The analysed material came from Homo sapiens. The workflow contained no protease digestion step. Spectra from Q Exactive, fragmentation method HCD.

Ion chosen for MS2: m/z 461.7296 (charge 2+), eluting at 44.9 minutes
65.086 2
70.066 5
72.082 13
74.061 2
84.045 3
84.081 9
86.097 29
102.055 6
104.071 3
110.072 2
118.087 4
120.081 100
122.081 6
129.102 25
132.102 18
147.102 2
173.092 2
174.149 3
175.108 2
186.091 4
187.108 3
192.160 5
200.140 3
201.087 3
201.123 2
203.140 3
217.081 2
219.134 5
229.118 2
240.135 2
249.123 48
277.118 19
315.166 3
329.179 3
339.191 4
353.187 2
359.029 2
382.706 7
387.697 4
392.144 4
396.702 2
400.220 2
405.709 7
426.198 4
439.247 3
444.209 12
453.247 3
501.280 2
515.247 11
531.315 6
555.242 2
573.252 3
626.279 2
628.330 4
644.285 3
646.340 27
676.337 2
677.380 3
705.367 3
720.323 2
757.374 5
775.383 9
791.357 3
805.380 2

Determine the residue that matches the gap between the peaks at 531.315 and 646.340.
Delta = 115.025; match: aspartate (D) (residue mass 115.027).

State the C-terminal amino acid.
Residue: leucine or isoleucine (L/I).

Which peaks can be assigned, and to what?
mz,ion
132.102,y1 +L
203.140,y2 +A
531.315,y5 +AKE
646.340,y6 +D
775.383,y7 +E
277.118,b2 +FE
392.144,b3 +D
720.323,b6 +AKE
791.357,b7 +A
628.330,y6-18
757.374,y7-18
249.123,a2
173.092,internal EA-28
200.140,internal AK
201.087,internal EA
315.166,internal DAK
329.179,internal AKE
400.220,internal AKEA
444.209,internal EDAK
84.045,imm E-18
84.081,imm K-17
86.097,imm L/I
102.055,imm E
120.081,imm F

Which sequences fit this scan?
1. FEDAKEAL [99%]